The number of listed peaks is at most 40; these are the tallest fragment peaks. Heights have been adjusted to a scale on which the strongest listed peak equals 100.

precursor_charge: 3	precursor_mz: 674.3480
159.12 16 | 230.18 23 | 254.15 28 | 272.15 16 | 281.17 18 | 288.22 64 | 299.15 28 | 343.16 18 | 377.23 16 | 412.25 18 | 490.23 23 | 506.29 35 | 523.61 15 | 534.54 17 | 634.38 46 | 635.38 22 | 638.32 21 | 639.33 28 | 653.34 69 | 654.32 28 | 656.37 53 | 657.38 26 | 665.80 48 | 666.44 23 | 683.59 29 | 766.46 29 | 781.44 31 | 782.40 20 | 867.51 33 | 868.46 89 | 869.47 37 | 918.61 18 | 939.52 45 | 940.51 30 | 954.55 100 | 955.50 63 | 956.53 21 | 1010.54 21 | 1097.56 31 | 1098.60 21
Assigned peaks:
230.18  b2
272.15  b6^2
288.22  y2
377.23  b8^2
490.23  y4
534.54  y9^2 or b11^2
638.32  b7-H2O
639.33  b7-NH3
653.34  y5
654.32  y5 M+1
656.37  b7
657.38  b7 M+1
683.59  y12^2
766.46  y6
867.51  y7
954.55  y8 or b10
Leading candidate: TQGQAGIPSNISTLYSDIR
Confidence: very strong, 99%
Formula: C86H141N25O31 | Bond coverage: 9 of 18 | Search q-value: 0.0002 | Source protein: Peptidase C39-like domain-containing protein (Ccel_2796, B8I7M2) | Protein positions: 260-278 | Neutral mass: 2020.022 Da | Residues whose order the peaks leave open: T1-Q2, G3-G6, S9-S12, S16-D17, I18-R19

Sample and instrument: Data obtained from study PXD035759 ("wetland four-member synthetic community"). Experimental condition: organism: Ruminiclostridium cellulolyticum + Desulfovibrio vulgaris + Methanospirillum hungatei + Methanosaeta concilii; strain: H10 + Hildenborough + JF-1 + GP6; material: cells (quad-culture cell pellet); medium: modified VM medium with 10 g/L cellulose. Peptides were generated by digestion with trypsin. Acquisition: HCD on LTQ Orbitrap Elite. Low-resolution MS/MS; allow 0.5 m/z on fragment masses.